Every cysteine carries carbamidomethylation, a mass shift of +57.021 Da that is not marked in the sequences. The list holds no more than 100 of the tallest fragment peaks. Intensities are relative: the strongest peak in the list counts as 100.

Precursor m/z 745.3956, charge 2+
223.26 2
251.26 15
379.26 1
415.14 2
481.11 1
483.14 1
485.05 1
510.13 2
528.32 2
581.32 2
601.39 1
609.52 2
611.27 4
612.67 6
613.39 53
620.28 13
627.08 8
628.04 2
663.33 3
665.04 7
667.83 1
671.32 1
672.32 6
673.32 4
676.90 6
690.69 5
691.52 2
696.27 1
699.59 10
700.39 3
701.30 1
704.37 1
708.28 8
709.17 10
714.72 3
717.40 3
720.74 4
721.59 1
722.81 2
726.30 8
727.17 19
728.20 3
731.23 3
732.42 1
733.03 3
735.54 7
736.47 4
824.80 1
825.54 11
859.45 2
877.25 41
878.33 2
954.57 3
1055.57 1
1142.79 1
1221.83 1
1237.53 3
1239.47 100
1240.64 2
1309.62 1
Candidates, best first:
  HLPSTEPDPHVVR[Label:13C(6)] - 99%
Elemental formula: C59[13C]6H102N20O20
Precursor error: -0.9 ppm
Bond coverage: 5 of 12
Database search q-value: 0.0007
Species: Mus musculus
Peak assignments: 613.39 -> y(5)+; 825.54 -> y(7)+; 954.57 -> y(8)+; 1239.47 -> y(11)+; 620.28 -> y(11)++; 676.90 -> y(12)++; 251.26 -> b(2)+; 877.25 -> b(8)+; 611.27 -> y(11)-H2O++; 878.33 -> b(8)+ iso1; 1240.64 -> y(11)+ iso1

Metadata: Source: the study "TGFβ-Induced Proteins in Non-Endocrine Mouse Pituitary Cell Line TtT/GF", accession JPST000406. Sample source (organism): Mus musculus. Sample details: strain: TtT/GF; material: cultured cells; silac mix: vehicle (light) and TGFβ (heavy); fraction: fraction 11. Digestion: trypsin. MS used: LTQ Orbitrap. MS2 resolution: low (0.5 m/z tolerance).